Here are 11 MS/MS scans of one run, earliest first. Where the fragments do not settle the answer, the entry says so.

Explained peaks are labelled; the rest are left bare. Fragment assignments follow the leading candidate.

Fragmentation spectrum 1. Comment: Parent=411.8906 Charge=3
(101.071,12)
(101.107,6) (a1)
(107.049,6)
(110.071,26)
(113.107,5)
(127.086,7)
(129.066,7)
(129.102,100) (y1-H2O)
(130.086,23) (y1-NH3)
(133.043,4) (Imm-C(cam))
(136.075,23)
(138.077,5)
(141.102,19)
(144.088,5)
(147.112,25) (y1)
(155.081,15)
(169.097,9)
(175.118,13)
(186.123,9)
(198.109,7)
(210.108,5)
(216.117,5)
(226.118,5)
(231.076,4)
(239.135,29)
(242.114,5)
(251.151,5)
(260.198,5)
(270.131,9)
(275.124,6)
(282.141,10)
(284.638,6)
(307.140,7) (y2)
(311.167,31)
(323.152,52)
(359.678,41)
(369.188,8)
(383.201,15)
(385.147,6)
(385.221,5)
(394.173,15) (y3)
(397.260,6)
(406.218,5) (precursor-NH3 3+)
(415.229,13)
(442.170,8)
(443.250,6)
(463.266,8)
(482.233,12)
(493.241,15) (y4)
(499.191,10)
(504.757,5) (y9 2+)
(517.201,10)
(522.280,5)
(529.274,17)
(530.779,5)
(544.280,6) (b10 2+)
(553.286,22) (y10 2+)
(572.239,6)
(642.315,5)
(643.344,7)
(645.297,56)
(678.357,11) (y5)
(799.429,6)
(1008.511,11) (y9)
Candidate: KPGSSVK(+57.02)VSC(+57.02)K
Chance of being right: 75%

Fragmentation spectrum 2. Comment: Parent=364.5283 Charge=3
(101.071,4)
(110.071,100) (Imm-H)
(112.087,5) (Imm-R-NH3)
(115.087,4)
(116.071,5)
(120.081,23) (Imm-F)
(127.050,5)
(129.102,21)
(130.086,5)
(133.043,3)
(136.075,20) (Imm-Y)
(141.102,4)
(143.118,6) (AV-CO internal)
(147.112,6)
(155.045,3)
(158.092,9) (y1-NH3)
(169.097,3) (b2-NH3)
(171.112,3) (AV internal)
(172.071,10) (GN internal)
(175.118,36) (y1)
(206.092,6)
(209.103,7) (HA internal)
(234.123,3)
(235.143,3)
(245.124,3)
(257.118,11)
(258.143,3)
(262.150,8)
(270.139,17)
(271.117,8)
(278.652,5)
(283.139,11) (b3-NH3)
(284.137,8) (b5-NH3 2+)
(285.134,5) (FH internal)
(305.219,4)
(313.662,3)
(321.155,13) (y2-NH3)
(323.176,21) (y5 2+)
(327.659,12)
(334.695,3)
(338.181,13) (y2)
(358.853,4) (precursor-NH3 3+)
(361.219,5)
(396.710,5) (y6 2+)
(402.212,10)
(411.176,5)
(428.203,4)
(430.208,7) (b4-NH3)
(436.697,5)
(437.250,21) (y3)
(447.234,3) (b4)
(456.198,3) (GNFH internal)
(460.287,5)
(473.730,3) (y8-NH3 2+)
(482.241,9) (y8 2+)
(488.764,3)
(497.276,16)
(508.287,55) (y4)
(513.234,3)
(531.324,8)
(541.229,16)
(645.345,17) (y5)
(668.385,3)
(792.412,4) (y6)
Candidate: KGNFHAVYR
Chance of being right: 99%

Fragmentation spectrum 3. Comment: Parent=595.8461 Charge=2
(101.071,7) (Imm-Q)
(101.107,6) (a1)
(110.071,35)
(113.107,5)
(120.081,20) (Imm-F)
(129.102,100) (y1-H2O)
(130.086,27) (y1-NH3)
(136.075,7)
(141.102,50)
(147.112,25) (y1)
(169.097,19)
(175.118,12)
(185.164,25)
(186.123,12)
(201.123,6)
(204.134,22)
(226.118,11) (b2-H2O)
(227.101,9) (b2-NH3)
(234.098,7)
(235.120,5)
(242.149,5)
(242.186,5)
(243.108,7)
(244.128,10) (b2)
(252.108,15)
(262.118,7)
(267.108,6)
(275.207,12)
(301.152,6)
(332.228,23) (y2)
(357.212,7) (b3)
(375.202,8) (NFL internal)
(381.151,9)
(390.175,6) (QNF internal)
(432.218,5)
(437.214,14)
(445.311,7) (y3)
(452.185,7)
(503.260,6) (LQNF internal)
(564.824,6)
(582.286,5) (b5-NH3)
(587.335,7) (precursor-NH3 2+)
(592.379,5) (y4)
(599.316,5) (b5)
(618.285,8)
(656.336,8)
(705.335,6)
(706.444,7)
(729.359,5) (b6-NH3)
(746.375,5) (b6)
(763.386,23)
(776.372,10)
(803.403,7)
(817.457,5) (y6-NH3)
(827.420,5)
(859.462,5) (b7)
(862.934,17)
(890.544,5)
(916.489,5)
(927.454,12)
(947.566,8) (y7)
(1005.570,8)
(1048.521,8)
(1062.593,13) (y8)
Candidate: KDLQNFLK(+57.02)K
Chance of being right: 70%

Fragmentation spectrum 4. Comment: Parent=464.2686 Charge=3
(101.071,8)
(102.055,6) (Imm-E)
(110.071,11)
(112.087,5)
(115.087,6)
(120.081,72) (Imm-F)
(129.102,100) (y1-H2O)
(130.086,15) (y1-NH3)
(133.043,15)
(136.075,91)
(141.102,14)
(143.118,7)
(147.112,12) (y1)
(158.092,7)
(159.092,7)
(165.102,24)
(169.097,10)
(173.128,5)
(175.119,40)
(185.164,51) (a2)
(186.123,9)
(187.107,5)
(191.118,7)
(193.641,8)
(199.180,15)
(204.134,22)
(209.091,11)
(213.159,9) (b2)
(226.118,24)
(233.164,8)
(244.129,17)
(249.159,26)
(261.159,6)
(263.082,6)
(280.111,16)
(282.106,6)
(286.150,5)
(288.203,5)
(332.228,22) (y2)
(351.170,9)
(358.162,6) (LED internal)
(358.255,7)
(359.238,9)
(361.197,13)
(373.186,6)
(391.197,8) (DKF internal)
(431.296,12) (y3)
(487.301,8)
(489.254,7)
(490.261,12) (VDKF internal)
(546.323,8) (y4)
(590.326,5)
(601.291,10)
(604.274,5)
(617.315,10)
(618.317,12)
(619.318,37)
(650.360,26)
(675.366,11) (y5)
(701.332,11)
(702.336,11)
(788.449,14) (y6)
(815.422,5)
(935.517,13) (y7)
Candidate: LVDKFLEDVK(+57.02)K
Chance of being right: 75%

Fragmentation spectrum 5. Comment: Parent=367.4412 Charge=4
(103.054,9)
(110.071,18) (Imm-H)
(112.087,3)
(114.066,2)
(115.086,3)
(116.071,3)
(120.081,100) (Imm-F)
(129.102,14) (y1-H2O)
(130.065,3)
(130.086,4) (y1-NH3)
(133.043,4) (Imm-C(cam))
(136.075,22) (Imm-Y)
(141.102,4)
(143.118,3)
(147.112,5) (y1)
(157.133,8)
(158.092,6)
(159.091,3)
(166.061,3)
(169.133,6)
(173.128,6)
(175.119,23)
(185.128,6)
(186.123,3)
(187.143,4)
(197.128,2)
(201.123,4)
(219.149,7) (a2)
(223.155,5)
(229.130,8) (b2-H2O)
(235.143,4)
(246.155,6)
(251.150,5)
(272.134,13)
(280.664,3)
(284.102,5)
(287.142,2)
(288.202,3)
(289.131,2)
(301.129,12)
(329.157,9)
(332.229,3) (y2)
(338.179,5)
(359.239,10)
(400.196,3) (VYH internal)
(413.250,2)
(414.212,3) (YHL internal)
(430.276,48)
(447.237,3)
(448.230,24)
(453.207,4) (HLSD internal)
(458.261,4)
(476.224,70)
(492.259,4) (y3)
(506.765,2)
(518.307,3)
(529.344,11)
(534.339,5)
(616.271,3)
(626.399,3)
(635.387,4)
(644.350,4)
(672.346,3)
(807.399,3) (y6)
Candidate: FVYHLSDLC(+57.02)K(+57.02)K
Chance of being right: 40%

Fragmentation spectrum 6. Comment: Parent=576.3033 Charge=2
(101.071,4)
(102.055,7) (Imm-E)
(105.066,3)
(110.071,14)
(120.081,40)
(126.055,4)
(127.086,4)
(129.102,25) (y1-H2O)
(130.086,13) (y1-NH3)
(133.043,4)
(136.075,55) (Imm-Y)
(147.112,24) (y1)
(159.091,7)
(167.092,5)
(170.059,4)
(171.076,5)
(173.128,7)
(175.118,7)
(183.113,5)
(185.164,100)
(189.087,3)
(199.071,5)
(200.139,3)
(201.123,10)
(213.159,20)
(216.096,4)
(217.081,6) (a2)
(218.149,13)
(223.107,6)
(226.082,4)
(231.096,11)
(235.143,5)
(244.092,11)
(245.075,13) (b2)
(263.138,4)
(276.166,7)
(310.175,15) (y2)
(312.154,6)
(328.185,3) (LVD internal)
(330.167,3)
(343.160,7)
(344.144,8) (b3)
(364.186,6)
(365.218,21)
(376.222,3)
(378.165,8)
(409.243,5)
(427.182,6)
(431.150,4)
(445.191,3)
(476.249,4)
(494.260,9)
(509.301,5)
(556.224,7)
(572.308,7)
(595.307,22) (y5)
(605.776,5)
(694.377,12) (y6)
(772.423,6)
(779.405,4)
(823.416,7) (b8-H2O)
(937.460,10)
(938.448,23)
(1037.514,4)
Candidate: DEVLVDIGYK via the M+1 peak
Chance of being right: 99%

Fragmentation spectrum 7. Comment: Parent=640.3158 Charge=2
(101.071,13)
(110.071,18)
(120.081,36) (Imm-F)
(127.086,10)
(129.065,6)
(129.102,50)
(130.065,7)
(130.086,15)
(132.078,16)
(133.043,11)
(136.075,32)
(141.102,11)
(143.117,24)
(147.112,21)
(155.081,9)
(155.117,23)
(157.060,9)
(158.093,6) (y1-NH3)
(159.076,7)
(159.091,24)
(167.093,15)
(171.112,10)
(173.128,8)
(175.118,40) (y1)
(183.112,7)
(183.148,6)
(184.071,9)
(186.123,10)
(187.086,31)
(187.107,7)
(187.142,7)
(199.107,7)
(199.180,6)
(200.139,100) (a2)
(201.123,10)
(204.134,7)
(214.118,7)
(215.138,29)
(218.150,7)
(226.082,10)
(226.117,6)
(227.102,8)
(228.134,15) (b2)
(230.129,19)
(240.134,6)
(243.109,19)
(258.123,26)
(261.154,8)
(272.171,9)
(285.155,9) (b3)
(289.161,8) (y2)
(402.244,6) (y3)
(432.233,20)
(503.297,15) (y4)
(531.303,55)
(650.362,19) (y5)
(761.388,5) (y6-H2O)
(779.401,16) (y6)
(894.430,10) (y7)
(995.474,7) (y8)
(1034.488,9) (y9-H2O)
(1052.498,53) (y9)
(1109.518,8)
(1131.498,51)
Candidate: (+57.02)-GIGTDEFTLNR
Chance of being right: 65%

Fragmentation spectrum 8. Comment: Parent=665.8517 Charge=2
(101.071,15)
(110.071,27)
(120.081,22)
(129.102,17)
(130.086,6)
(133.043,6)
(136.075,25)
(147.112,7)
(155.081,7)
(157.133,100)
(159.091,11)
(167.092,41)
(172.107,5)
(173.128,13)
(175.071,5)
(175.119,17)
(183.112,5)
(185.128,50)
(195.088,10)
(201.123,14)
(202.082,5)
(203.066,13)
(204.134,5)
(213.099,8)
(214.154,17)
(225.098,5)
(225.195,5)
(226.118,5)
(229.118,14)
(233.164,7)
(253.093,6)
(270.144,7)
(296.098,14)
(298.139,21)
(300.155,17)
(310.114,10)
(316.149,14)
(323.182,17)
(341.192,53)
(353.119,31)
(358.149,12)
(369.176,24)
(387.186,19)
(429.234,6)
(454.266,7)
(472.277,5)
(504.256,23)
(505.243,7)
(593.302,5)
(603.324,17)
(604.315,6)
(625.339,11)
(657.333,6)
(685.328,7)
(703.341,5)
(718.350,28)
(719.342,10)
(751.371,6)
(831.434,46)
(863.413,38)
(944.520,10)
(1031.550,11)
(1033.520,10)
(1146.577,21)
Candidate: unassigned

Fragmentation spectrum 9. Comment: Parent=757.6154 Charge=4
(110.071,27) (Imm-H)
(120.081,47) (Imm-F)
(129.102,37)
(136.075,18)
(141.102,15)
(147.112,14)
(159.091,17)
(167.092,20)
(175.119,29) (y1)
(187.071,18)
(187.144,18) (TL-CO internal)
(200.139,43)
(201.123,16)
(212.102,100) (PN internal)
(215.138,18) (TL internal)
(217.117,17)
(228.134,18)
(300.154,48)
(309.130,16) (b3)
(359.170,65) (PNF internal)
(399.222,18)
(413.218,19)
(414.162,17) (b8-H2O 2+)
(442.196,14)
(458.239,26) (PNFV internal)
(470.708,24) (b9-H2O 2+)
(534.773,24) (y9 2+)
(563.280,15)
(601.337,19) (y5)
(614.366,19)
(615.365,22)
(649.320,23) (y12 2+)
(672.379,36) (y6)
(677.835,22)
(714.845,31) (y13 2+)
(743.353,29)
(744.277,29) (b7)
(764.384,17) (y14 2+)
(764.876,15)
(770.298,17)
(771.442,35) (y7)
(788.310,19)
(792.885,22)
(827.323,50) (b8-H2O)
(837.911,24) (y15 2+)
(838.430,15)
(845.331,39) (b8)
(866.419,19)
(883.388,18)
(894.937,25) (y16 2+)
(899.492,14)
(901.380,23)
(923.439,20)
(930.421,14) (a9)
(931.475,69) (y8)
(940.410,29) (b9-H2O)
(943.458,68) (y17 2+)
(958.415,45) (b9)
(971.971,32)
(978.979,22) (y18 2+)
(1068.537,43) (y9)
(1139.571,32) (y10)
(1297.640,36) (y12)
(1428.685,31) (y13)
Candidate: GGH(+57.02)FC(+57.02)GATLIAPNFVMSAAHC(+57.02)VANVNVR
Chance of being right: 55%
Next best: (+57.02)-GGHFC(+57.02)GATLIAPNFVMSAAHC(+57.02)VANVNVR (15%)

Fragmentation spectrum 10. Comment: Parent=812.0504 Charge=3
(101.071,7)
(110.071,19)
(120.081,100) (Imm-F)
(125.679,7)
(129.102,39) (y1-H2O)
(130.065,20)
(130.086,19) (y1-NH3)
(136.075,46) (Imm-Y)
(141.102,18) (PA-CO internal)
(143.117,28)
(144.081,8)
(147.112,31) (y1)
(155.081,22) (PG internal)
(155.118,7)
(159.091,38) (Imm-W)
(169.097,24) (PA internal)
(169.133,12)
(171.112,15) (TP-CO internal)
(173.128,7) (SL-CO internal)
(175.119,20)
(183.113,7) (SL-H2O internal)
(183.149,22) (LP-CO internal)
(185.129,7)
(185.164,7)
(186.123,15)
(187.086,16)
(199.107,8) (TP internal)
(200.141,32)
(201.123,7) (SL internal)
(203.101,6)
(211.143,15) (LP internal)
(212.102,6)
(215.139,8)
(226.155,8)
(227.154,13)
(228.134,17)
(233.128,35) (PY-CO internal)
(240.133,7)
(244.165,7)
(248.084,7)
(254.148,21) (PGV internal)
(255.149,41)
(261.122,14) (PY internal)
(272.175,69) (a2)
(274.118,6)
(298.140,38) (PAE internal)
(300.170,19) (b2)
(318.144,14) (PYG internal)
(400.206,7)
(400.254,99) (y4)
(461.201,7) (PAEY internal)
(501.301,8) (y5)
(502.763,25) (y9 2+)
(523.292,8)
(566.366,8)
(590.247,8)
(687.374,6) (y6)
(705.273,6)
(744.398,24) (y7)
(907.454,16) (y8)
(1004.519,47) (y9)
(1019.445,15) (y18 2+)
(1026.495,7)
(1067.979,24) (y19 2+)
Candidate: WLPAEYEDGFSLPYGWTPGVK, carrying a sodium ion in place of a proton (+21.982 Da) at an undetermined site
Chance of being right: 40%

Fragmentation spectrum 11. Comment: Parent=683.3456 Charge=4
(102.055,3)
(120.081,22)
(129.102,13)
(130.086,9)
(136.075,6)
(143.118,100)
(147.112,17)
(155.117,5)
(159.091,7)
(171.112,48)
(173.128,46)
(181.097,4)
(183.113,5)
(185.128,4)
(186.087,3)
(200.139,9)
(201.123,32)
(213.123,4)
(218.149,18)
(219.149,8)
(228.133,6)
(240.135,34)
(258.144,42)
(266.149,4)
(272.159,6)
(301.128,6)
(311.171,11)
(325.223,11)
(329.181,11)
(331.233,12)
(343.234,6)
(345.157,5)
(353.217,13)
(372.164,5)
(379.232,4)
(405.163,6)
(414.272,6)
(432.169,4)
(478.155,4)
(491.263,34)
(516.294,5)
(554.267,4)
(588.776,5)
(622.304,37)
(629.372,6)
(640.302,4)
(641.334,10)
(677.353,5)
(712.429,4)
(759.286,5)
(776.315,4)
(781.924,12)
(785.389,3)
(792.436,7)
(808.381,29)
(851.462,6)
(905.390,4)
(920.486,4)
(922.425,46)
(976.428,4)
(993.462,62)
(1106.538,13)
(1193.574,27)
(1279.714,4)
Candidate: not identified

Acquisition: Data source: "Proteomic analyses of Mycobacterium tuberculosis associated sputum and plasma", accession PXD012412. The study covers Mycobacterium tuberculosis and Homo sapiens. Proteomic survey of sputum and blood plasma from people with active tuberculosis, latent tuberculosis and healthy individuals, aiming to find biomarkers that distinguish infection outcomes. Recorded for this sample: extract: FASP tryptic digest. Digestion was done with trypsin. Recorded with HCD fragmentation (instrument: Q Exactive).